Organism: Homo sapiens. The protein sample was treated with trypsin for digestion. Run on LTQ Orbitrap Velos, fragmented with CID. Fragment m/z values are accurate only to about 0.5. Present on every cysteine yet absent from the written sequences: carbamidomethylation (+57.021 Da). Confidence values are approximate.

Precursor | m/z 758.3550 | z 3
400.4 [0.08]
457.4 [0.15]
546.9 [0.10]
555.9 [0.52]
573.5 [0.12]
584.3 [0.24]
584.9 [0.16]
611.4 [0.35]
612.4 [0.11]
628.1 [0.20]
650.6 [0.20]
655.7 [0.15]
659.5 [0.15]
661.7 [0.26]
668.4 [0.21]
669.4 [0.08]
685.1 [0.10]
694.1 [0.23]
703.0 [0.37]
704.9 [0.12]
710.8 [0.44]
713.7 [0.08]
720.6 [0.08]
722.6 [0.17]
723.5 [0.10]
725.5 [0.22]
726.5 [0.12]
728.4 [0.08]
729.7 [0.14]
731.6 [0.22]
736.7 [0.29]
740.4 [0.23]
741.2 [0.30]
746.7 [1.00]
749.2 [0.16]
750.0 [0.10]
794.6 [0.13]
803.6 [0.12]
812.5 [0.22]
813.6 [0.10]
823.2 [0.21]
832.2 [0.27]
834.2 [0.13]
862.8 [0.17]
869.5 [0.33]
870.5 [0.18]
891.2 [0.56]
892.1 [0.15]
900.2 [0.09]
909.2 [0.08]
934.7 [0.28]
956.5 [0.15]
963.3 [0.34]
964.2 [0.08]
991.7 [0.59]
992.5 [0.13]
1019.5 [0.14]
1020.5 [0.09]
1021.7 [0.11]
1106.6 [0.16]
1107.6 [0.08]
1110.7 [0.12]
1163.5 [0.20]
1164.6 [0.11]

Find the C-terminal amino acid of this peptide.
Arginine, i.e. R.

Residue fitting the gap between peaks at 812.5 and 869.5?
They sit 57.0 apart, and that matches glycine (G) (residue mass 57.0).

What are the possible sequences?
SGFGGSGGGR[Methyl]GGASGPGSGSGGPGGPAGR (0.99)

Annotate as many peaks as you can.
y4 = 400.4; y5 = 457.4; y7 = 611.4; y8 = 668.4; y9 = 725.5; y10 = 812.5; y11 = 869.5; y12 = 956.5; y14 = 1110.7; y14²⁺ = 555.9; y15²⁺ = 584.3; y16²⁺ = 628.1; y19²⁺ = 720.6; y22²⁺ = 862.8; y23²⁺ = 891.2; y24²⁺ = 934.7; y25²⁺ = 963.3; y26²⁺ = 991.7; y27³⁺ = 710.8; b13 = 1019.5; b14 = 1106.6; b15 = 1163.5; b17²⁺ = 659.5; b18²⁺ = 703.0; b19²⁺ = 731.6; b21²⁺ = 803.6; b22²⁺ = 832.2; b24²⁺ = 909.2; b27²⁺ = 1021.7; b15-H2O²⁺ = 573.5; b19-H2O²⁺ = 722.6; y7 isotope = 612.4; y8 isotope = 669.4; y9 isotope = 726.5; y10 isotope = 813.6; y11 isotope = 870.5; b13 isotope = 1020.5; b14 isotope = 1107.6; b15 isotope = 1164.6

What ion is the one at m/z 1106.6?
The annotation at m/z 1106.6 is b14, which stands for the first 14 residues (SGFGGSGGGRGGAS), charge 1+.

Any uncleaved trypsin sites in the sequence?
None present.